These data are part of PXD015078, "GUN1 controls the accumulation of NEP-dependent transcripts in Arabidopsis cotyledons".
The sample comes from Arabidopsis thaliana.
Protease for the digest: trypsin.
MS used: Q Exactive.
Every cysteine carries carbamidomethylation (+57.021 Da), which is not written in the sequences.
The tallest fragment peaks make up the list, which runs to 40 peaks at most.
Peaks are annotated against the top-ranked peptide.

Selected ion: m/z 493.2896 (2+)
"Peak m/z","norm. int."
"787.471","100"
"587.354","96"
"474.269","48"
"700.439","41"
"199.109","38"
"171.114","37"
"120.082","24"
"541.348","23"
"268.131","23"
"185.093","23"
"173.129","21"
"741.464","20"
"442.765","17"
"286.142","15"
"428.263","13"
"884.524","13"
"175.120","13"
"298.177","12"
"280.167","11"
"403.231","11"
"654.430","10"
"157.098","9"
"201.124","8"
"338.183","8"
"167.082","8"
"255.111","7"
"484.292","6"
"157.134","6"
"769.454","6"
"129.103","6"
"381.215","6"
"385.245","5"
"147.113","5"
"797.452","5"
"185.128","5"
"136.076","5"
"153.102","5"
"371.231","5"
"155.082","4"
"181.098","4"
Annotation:
- 157.10: int PS-CO
- 157.13: int LA-CO
- 167.08: int PS-H2O
- 171.11: a2
- 173.13: int SI-CO
- 175.12: y1
- 181.10: b2-H2O
- 185.09: int PS
- 185.13: int LA
- 199.11: b2
- 201.12: int SI
- 268.13: b3-H2O
- 280.17: int PSI-H2O
- 286.14: b3
- 298.18: int PSI
- 381.22: b4-H2O
- 385.25: int SILA
- 403.23: y3
- 442.77: y8++
- 474.27: y4
- 587.35: y5
- 700.44: y6
- 769.45: y7-H2O
- 787.47: y7
- 884.52: y8
Ranked matches:
1) TPSILALS(fo)R, probability 0.90
Precursor error: +4.3 ppm; Share of listed intensity explained: 80%; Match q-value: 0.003; Observed mass: 984.565 Da